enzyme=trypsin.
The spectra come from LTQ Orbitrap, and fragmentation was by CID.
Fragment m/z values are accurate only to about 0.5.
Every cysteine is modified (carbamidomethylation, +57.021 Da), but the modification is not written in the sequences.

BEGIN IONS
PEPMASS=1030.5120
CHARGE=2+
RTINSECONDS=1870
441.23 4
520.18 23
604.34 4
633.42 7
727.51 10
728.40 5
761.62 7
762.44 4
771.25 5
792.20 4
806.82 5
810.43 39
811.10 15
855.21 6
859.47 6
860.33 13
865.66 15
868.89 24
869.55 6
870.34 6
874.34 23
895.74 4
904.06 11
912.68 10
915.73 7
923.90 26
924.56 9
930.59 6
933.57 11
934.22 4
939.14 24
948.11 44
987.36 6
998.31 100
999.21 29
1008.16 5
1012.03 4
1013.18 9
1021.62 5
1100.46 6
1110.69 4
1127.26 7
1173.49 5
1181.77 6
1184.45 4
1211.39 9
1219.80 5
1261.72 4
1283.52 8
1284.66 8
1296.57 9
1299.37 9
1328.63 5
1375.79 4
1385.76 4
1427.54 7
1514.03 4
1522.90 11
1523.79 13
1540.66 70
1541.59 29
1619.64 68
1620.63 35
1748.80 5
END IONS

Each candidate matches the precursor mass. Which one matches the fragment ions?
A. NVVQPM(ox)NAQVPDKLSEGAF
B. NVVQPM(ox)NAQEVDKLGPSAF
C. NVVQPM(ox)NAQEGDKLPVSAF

Choose C, NVVQPM(ox)NAQEGDKLPVSAF. b and y ions matched in the spectrum: 13 for A, 17 for B and 23 for C.

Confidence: 0.99
Peak annotations: b4 = 441.23 | y5 or b5-H2O = 520.18 | y6 = 633.42 | a7 = 771.25 | y15^2+ = 810.43 | y8-NH3 = 859.47 | b16^2+ = 868.89 | y16^2+ = 874.34 | b17^2+ = 912.68 | y17^2+ = 923.90 | y9 = 933.57 | b18^2+ = 948.11 | b9 = 998.31 | b9 M+1 = 999.21 | p-H2O^2+ = 1021.62 | b10 = 1127.26 | y11-NH3 = 1173.49 | b11 = 1184.45 | y12 = 1261.72 | b12 = 1299.37 | y13 = 1375.79 | b13 = 1427.54 | y14 or b14-H2O = 1522.90 | b14-NH3 = 1523.79 | b14 = 1540.66 | b14 M+1 = 1541.59 | y15 = 1619.64 | y15 M+1 = 1620.63